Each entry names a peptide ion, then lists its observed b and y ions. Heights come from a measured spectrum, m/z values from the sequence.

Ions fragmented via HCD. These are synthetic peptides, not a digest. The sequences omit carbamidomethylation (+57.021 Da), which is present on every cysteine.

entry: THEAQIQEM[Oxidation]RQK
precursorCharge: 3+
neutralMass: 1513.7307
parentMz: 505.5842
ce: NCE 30
M/Z & norm. int. & annotation \\
147.11 & 10 & y1+ \\
239.11 & 73 & b2+ \\
284.13 & 6 & b5++ \\
289.66 & 6 & y4++ \\
340.67 & 6 & b6++ \\
368.16 & 17 & b3+ \\
404.70 & 2 & b7++ \\
418.21 & 7 & y6++ \\
431.27 & 3 & y3+ \\
439.19 & 9 & b4+ \\
474.75 & 7 & y7++ \\
538.78 & 7 & y8++ \\
567.25 & 48 & b5+ \\
574.30 & 26 & y9++ \\
578.31 & 10 & y4+ \\
620.79 & 2 & b10++ \\
638.82 & 100 & y10++ \\
680.34 & 15 & b6+ \\
707.35 & 34 & y5+ \\
808.39 & 2 & b7+ \\
835.41 & 18 & y6+ \\
948.49 & 5 & y7+ \\
1076.55 & 2 & y8+ \\
$$$$

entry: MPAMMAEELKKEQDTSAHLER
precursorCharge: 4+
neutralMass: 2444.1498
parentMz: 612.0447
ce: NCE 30
M/Z & norm. int. & annotation \\
175.12 & 9 & y1+ \\
229.10 & 7 & b2+ \\
277.66 & 10 & y4++ \\
300.14 & 31 & b3+ \\
304.16 & 6 & y2+ \\
356.69 & 1 & y6++ \\
407.21 & 24 & y7++ \\
417.25 & 13 & y3+ \\
431.18 & 7 & b4+ \\
438.55 & 1 & y11+++ \\
481.25 & 3 & y12+++ \\
518.95 & 10 & y13+++ \\
554.30 & 13 & y4+ \\
561.96 & 3 & y14+++ \\
593.28 & 6 & y10++ \\
604.97 & 4 & y15+++ \\
625.34 & 10 & y5+ \\
628.65 & 19 & y16+++ \\
657.33 & 19 & y11++ \\
672.33 & 34 & y17+++ \\
712.37 & 13 & y6+ \\
716.01 & 44 & y18+++ \\
721.37 & 13 & y12++ \\
739.69 & 64 & y19+++ \\
772.04 & 100 & y20+++ \\
777.92 & 9 & y13++ \\
813.42 & 11 & y7+ \\
816.88 & 1 & b14++ \\
842.44 & 14 & y14++ \\
906.96 & 14 & y15++ \\
928.45 & 7 & y8+ \\
942.48 & 24 & y16++ \\
1008.00 & 24 & y17++ \\
1056.51 & 3 & y9+ \\
1073.52 & 11 & y18++ \\
1109.04 & 6 & y19++ \\
1185.55 & 1 & y10+ \\
$$$$

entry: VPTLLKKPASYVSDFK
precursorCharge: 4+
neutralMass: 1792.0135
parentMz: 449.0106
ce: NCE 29
M/Z & norm. int. & annotation \\
147.11 & 15 & y1+ \\
197.13 & 7 & b2+ \\
248.62 & 2 & y4++ \\
294.18 & 100 & y2+ \\
298.16 & 2 & y5++ \\
298.18 & 2 & b3+ \\
409.21 & 6 & y3+ \\
411.26 & 4 & b4+ \\
496.24 & 61 & y4+ \\
499.29 & 2 & y13+++ \\
507.25 & 10 & y9++ \\
518.33 & 3 & b10++ \\
524.34 & 2 & b5+ \\
532.97 & 7 & y14+++ \\
565.32 & 95 & y15+++ \\
571.30 & 6 & y10++ \\
595.31 & 24 & y5+ \\
599.86 & 18 & b11++ \\
635.35 & 7 & y11++ \\
649.40 & 1 & b12++ \\
691.89 & 17 & y12++ \\
748.43 & 19 & y13++ \\
758.37 & 6 & y6+ \\
798.95 & 16 & y14++ \\
845.40 & 6 & y7+ \\
916.44 & 2 & y8+ \\
1013.49 & 15 & y9+ \\
1141.59 & 3 & y10+ \\
$$$$

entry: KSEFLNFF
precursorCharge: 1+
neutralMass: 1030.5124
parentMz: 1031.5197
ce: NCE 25
M/Z & norm. int. & annotation \\
216.13 & 2 & b2+ \\
313.15 & 3 & y2+ \\
345.18 & 7 & b3+ \\
427.20 & 5 & y3+ \\
492.25 & 20 & b4+ \\
605.33 & 80 & b5+ \\
687.35 & 6 & y5+ \\
719.37 & 38 & b6+ \\
816.39 & 5 & y6+ \\
866.44 & 100 & b7+ \\
903.42 & 6 & y7+ \\
$$$$

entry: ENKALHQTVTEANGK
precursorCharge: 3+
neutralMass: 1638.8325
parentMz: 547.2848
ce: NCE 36
M/Z & norm. int. & annotation \\
147.11 & 20 & y1+ \\
204.13 & 58 & y2+ \\
244.09 & 3 & b2+ \\
318.18 & 41 & y3+ \\
347.19 & 15 & b6++ \\
372.19 & 19 & b3+ \\
389.21 & 50 & y4+ \\
443.22 & 7 & b4+ \\
461.74 & 3 & b8++ \\
518.26 & 37 & y5+ \\
542.77 & 25 & y10++ \\
599.31 & 4 & y11++ \\
619.30 & 100 & y6+ \\
626.32 & 10 & b11++ \\
634.83 & 7 & y12++ \\
693.37 & 19 & b6+ \\
698.88 & 7 & y13++ \\
718.37 & 40 & y7+ \\
819.42 & 55 & y8+ \\
821.43 & 3 & b7+ \\
947.48 & 18 & y9+ \\
1084.54 & 3 & y10+ \\
1197.62 & 4 & y11+ \\
$$$$

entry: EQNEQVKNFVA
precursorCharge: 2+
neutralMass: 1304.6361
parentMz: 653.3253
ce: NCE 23
M/Z & norm. int. & annotation \\
189.12 & 11 & y2+ \\
258.11 & 9 & b2+ \\
372.15 & 3 & b3+ \\
485.73 & 3 & b8++ \\
559.27 & 33 & b9++ \\
578.33 & 13 & y5+ \\
608.80 & 100 & b10++ \\
677.40 & 5 & y6+ \\
728.32 & 14 & b6+ \\
805.46 & 5 & y7+ \\
856.42 & 4 & b7+ \\
970.46 & 4 & b8+ \\
1048.54 & 9 & y9+ \\
1117.53 & 16 & b9+ \\
$$$$

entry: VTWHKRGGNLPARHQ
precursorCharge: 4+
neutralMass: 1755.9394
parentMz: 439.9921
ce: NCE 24
M/Z & norm. int. & annotation \\
147.08 & 3 & y1+ \\
201.12 & 3 & b2+ \\
304.67 & 2 & y5++ \\
411.90 & 1 & y11+++ \\
439.91 & 8 & b12+++ \\
440.24 & 100 & y3+ \\
457.59 & 5 & y12+++ \\
475.25 & 1 & y9++ \\
518.78 & 2 & b9++ \\
519.62 & 20 & y13+++ \\
524.26 & 4 & b4+ \\
537.63 & 5 & b14+++ \\
553.30 & 22 & y10++ \\
575.32 & 1 & b10++ \\
608.33 & 3 & y5+ \\
685.88 & 2 & y12++ \\
$$$$

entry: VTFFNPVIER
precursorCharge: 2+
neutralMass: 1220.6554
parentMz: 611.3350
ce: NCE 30
M/Z & norm. int. & annotation \\
175.12 & 7 & y1+ \\
201.12 & 21 & b2+ \\
304.16 & 6 & y2+ \\
307.19 & 6 & y5++ \\
348.19 & 5 & b3+ \\
364.21 & 5 & y6++ \\
417.25 & 6 & y3+ \\
437.74 & 2 & y7++ \\
495.26 & 2 & b4+ \\
511.28 & 3 & y8++ \\
516.31 & 4 & y4+ \\
561.80 & 1 & y9++ \\
609.30 & 3 & b5+ \\
613.37 & 100 & y5+ \\
727.41 & 69 & y6+ \\
874.48 & 70 & y7+ \\
1021.55 & 64 & y8+ \\
1122.59 & 15 & y9+ \\
$$$$

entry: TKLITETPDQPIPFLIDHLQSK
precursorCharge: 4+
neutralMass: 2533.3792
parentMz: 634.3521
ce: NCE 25
M/Z & norm. int. & annotation \\
147.11 & 2 & y1+ \\
230.15 & 5 & b2+ \\
234.14 & 2 & y2+ \\
243.13 & 2 & y6+++ \\
343.23 & 4 & b3+ \\
394.23 & 4 & b7++ \\
399.89 & 3 & y10+++ \\
456.32 & 13 & b4+ \\
469.94 & 11 & y12+++ \\
475.29 & 2 & y4+ \\
477.27 & 2 & y8++ \\
500.27 & 3 & b9++ \\
550.81 & 2 & y9++ \\
557.37 & 3 & b5+ \\
564.30 & 7 & b10++ \\
583.32 & 61 & y15+++ \\
599.33 & 100 & y10++ \\
612.35 & 3 & y5+ \\
612.83 & 6 & b11++ \\
617.00 & 15 & y16+++ \\
655.88 & 7 & y11++ \\
686.41 & 12 & b6+ \\
693.70 & 2 & y18+++ \\
704.40 & 72 & y12++ \\
727.37 & 6 & y6+ \\
768.43 & 5 & y13++ \\
787.46 & 29 & b7+ \\
825.95 & 7 & y14++ \\
840.46 & 4 & y7+ \\
874.47 & 25 & y15++ \\
925.00 & 4 & y16++ \\
953.54 & 3 & y8+ \\
989.52 & 1 & y17++ \\
999.54 & 7 & b9+ \\
1040.04 & 2 & y18++ \\
1127.59 & 9 & b10+ \\
1197.66 & 16 & y10+ \\
1407.80 & 1 & y12+ \\
$$$$

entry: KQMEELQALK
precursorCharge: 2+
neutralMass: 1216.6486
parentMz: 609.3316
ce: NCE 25
M/Z & norm. int. & annotation \\
147.11 & 44 & y1+ \\
257.16 & 13 & b2+ \\
260.20 & 20 & y2+ \\
331.23 & 18 & y3+ \\
380.19 & 3 & b6++ \\
388.20 & 8 & b3+ \\
444.22 & 11 & b7++ \\
459.29 & 11 & y4+ \\
479.74 & 11 & b8++ \\
517.24 & 7 & b4+ \\
536.28 & 29 & b9++ \\
545.28 & 19 & y9++ \\
572.38 & 14 & y5+ \\
646.29 & 9 & b5+ \\
701.42 & 16 & y6+ \\
759.37 & 7 & b6+ \\
830.46 & 27 & y7+ \\
887.43 & 11 & b7+ \\
958.47 & 31 & b8+ \\
961.50 & 100 & y8+ \\
1071.55 & 38 & b9+ \\
1089.56 & 82 & y9+ \\
$$$$

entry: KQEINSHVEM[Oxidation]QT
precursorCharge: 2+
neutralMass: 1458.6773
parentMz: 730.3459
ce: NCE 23
M/Z & norm. int. & annotation \\
248.12 & 14 & y2+ \\
257.16 & 5 & b2+ \\
386.20 & 6 & b3+ \\
395.16 & 19 & y3+ \\
419.21 & 1 & b7++ \\
499.29 & 9 & b4+ \\
524.20 & 13 & y4+ \\
533.27 & 4 & b9++ \\
606.79 & 27 & b10++ \\
613.33 & 5 & b5+ \\
623.27 & 6 & y5+ \\
666.30 & 11 & y11++ \\
670.82 & 100 & b11++ \\
700.36 & 6 & b6+ \\
760.33 & 9 & y6+ \\
837.42 & 13 & b7+ \\
847.36 & 8 & y7+ \\
936.49 & 25 & b8+ \\
961.40 & 11 & y8+ \\
1065.53 & 17 & b9+ \\
1074.49 & 4 & y9+ \\
1203.53 & 9 & y10+ \\
1212.57 & 7 & b10+ \\
1331.59 & 4 & y11+ \\
$$$$

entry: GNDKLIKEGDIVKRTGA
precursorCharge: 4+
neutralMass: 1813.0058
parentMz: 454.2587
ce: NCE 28
M/Z & norm. int. & annotation \\
172.07 & 12 & b2+ \\
266.66 & 6 & y5++ \\
287.10 & 3 & b3+ \\
316.20 & 11 & y6++ \\
372.74 & 43 & y7++ \\
391.89 & 14 & y11+++ \\
404.23 & 11 & y4+ \\
415.19 & 6 & b4+ \\
429.59 & 6 & y12+++ \\
430.25 & 3 & y8++ \\
449.75 & 19 & b8++ \\
458.76 & 22 & y9++ \\
467.28 & 10 & y13+++ \\
509.98 & 34 & y14+++ \\
523.29 & 69 & y10++ \\
528.28 & 29 & b5+ \\
532.32 & 50 & y5+ \\
535.78 & 35 & b10++ \\
548.32 & 100 & y15+++ \\
575.66 & 3 & b16+++ \\
586.34 & 9 & y16+++ \\
587.33 & 63 & y11++ \\
592.32 & 11 & b11++ \\
631.39 & 15 & y6+ \\
641.36 & 19 & b6+ \\
643.88 & 20 & y12++ \\
700.42 & 19 & y13++ \\
744.47 & 3 & y7+ \\
916.52 & 3 & y9+ \\
$$$$

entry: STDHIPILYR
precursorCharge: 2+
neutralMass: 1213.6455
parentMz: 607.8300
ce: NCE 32
M/Z & norm. int. & annotation \\
175.12 & 6 & y1+ \\
338.18 & 2 & y2+ \\
441.17 & 33 & b4+ \\
451.27 & 2 & y3+ \\
456.28 & 3 & y7++ \\
513.79 & 2 & y8++ \\
554.26 & 15 & b5+ \\
564.35 & 2 & y4+ \\
661.40 & 100 & y5+ \\
774.49 & 17 & y6+ \\
911.55 & 4 & y7+ \\
1026.57 & 3 & y8+ \\
$$$$

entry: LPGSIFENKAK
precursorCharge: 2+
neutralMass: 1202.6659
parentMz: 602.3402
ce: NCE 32
M/Z & norm. int. & annotation \\
147.11 & 6 & y1+ \\
211.14 & 5 & b2+ \\
218.15 & 6 & y2+ \\
268.17 & 2 & b3+ \\
346.24 & 2 & y3+ \\
355.20 & 7 & b4+ \\
460.29 & 5 & y4+ \\
468.28 & 2 & b5+ \\
468.76 & 2 & y8++ \\
497.27 & 5 & y9++ \\
545.80 & 100 & y10++ \\
589.33 & 7 & y5+ \\
736.40 & 26 & y6+ \\
744.39 & 1 & b7+ \\
849.48 & 7 & y7+ \\
936.51 & 9 & y8+ \\
986.53 & 2 & b9+ \\
993.54 & 32 & y9+ \\
1057.57 & 2 & b10+ \\
1090.59 & 10 & y10+ \\
$$$$